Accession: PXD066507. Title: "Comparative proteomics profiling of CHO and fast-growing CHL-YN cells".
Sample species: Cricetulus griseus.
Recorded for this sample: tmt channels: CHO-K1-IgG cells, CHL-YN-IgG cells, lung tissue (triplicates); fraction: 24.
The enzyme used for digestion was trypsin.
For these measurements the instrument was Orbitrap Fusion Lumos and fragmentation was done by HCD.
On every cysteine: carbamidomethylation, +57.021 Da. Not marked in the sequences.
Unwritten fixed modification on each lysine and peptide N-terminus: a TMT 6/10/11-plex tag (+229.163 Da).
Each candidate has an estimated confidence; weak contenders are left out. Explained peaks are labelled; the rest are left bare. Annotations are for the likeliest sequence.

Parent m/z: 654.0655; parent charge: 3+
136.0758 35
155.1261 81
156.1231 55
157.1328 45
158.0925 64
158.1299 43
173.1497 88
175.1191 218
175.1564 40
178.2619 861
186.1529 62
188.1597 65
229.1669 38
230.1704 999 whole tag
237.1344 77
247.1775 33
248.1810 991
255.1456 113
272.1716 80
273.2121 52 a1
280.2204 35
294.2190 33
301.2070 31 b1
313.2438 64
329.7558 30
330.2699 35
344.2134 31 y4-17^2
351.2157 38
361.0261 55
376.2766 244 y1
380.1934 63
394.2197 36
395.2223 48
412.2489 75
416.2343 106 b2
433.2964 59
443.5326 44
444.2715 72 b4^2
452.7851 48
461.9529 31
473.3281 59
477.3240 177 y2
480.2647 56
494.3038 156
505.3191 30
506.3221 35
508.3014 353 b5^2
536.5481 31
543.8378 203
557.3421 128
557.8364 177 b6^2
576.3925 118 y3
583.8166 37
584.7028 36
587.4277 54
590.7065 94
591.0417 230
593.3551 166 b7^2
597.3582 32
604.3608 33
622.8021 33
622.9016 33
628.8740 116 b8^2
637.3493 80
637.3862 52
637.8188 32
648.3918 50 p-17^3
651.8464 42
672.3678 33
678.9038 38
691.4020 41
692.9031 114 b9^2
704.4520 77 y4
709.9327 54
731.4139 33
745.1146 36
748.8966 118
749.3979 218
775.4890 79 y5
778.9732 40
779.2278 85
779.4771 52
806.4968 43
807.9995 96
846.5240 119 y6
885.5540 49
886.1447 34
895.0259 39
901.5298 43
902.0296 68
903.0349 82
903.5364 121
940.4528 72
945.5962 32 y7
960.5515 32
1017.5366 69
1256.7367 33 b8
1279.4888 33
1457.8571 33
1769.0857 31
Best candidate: ADKNQVAAQVTK (near certain)
Modified residues: only the fixed ones; Elemental formula: C77[13C]12H153N20[15N]3O25; Theoretical neutral mass: 1959.1722 Da; Precursor error: +1.3 ppm; Explained intensity: 32%; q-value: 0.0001; Observed mass: 1959.175 Da; Residues whose order the peaks leave open: K3-N4